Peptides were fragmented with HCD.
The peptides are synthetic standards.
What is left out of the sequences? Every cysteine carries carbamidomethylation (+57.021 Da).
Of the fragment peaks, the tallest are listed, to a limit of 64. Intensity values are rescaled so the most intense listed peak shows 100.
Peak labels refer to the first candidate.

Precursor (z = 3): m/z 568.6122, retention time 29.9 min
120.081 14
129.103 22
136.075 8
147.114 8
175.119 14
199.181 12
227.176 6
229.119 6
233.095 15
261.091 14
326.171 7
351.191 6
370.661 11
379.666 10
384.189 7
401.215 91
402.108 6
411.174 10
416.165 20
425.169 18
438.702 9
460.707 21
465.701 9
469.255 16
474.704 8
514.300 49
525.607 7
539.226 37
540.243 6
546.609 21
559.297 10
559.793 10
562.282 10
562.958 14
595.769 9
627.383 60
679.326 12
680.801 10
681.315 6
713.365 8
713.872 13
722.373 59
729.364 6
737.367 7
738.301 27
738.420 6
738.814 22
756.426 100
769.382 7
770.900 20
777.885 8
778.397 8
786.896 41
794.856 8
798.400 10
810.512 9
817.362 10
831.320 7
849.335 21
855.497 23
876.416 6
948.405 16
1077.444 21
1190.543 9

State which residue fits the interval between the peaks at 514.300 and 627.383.
It works out to 113.083, which fits leucine or isoleucine (L/I) (residue mass 113.084).

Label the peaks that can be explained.
175.119: y1+
199.181: internal-IL-CO
227.176: internal-IL
229.119: internal-VE
233.095: a2+
261.091: b2+
384.189: y3-NH3+
401.215: y3+
416.165: b7-H2O++
425.169: b7++
465.701: b8-H2O++
474.704: b8++
514.300: y4+
539.226: b9++
595.769: b10++
627.383: y5+
713.365: y12-H2O++
713.872: y12-H2O++ M+1
722.373: y12++
738.420: y6-H2O+
756.426: y6+
777.885: y13-H2O++
786.896: y13++
831.320: b7-H2O+
849.335: b7+
855.497: y7+
948.405: b8+
1077.444: b9+

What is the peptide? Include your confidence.
MEGRNCTVEILPER
How sure: 0.99

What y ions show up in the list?
y1, y3, y4, y5, y6, y7, y12 and y13.

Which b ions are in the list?
b2, b7, b8, b9 and b10.

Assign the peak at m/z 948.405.
The peak at m/z 948.405 comes from b8+, that is, the first 8 residues (MEGRNCTV), charge 1+.

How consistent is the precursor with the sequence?
Since the calculated m/z is 568.6116, the error works out to +1.0 ppm.